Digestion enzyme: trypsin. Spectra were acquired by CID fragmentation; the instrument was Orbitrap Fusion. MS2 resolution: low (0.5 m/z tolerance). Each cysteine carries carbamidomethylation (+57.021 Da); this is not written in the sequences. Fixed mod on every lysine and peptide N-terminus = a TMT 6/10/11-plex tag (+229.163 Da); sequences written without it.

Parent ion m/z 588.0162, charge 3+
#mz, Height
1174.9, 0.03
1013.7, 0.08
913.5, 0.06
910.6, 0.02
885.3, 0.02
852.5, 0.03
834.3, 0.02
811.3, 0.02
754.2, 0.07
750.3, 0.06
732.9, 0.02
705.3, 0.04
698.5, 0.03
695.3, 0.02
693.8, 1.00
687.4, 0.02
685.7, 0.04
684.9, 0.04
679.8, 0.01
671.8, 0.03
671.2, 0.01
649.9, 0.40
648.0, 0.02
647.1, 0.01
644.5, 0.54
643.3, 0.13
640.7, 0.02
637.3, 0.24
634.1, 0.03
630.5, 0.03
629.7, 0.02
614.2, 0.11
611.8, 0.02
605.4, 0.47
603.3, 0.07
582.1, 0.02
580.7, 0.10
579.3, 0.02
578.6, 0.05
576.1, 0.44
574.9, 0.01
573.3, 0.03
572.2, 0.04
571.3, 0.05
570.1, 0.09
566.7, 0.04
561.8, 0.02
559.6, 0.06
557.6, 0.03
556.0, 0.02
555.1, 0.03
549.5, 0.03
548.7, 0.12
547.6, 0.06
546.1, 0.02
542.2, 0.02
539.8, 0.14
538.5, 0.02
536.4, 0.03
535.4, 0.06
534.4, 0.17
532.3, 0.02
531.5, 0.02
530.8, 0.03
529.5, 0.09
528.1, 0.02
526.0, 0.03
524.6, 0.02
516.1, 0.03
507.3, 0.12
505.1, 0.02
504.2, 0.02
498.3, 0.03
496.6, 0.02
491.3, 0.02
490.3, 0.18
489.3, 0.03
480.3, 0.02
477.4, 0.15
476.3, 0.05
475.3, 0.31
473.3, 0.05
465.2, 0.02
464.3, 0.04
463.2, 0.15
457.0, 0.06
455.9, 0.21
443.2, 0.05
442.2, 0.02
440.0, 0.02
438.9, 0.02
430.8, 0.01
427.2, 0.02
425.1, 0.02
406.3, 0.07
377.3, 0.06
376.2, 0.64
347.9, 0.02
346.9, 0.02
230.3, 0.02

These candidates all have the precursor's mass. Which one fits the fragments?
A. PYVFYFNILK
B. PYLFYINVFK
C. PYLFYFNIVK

The answer is C. Matched b and y ion counts: 4 for A, 9 for B and 11 for C.

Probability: 99%
Fragment ions: 693.8 b9++, 376.2 y1, 644.5 b8++, 475.3 y2, 637.3 y8++, 490.3 b2, 507.3 y6++, 580.7 y7++, 603.3 b3, 377.3 y1 isotope, 750.3 b4, 913.5 b5, 476.3 y2 isotope, 530.8 b6++, 491.3 b2 isotope